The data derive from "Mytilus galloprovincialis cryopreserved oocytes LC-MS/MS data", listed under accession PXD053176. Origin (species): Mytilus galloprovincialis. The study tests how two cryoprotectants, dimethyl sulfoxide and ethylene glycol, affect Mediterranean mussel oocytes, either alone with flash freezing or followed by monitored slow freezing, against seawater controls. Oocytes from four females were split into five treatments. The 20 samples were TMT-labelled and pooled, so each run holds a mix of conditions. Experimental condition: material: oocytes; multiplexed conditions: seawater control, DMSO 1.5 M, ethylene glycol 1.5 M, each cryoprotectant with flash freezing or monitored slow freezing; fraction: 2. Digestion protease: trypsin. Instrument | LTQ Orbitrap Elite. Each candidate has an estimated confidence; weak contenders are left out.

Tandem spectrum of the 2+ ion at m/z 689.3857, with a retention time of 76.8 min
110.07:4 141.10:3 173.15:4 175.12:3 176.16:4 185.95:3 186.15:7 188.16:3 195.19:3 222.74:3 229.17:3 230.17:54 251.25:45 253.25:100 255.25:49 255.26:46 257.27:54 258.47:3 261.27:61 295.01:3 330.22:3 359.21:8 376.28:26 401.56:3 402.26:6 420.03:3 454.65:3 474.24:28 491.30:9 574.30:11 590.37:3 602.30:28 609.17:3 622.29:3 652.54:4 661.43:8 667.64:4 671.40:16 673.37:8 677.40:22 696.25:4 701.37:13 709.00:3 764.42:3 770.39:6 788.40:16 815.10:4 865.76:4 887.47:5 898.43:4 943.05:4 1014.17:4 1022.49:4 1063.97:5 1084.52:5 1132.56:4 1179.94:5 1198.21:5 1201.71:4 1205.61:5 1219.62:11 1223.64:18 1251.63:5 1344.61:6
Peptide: [+229.1629]-EDQVSVDK[+229.1629]
Confidence: 99%
Mods: a TMT 6/10/11-plex tag on the N-terminus and a TMT 6/10/11-plex tag on K8; Formula: C53[13C]8H102N12[15N]2O21; Theoretical neutral mass: 1376.7553 Da; Precursor mass error: +1.1 ppm; Explained intensity: 30%; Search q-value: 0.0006; Observed mass: 1376.757 Da; Order not fixed by the main ion series: none
Annotation: 376.28 y(1); 491.30 y(2); 590.37 y(3); 677.40 y(4); 359.21 b(1); 474.24 b(2); 602.30 b(3); 701.37 b(4); 788.40 b(5); 887.47 b(6); 770.39 b(5)-18; 574.30 a(3); 673.37 a(4); 230.17 intact tag